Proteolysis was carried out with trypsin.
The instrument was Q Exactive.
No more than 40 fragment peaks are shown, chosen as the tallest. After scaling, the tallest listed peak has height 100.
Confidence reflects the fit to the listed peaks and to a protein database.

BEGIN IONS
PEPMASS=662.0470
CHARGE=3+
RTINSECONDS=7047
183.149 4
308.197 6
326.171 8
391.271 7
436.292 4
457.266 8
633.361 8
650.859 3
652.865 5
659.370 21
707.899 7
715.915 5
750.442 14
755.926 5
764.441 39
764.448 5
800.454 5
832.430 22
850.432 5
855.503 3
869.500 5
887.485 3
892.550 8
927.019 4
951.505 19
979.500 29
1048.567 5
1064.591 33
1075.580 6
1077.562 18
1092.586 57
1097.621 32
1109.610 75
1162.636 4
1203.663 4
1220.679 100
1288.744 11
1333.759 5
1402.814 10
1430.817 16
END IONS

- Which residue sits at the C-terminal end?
  L/I, that is, leucine or isoleucine.

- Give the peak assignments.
  - y4, 457.266
- y7 +PPI, 764.448
- y8 +K, 892.550
- b7, 832.430
- b8 +F, 979.500
- b9 +L, 1092.586
- b10 +K, 1220.679
- b11(2+) +P, 659.370
- b12(2+) +P, 707.899
- b13(2+) +I, 764.441
- b15(2+) +PL, 869.500
- b16(2+) +D, 927.019
- b11-NH3(2+), 650.859
- b13-NH3(2+), 755.926
- a8, 951.505
- a9, 1064.591
- internal PPI, 308.197
- internal PLD, 326.171
- internal LKPP, 436.292
- internal PPIPLD, 633.361

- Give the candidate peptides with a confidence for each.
  YLRLDGNFLKPPIPLDL (99%)

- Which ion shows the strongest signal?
  The peak at m/z 1220.679 comes from b10, that is, the first 10 residues (YLRLDGNFLK), charge 1+.

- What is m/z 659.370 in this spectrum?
  Identity of m/z 659.370: b11(2+) - the first 11 residues (YLRLDGNFLKP), charge 2+.

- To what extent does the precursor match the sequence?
  Referenced to the computed m/z of 662.0471, the error is -0.1 ppm.

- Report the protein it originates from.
  Prolargin (Prelp, Q9JK53), residues 350 to 366.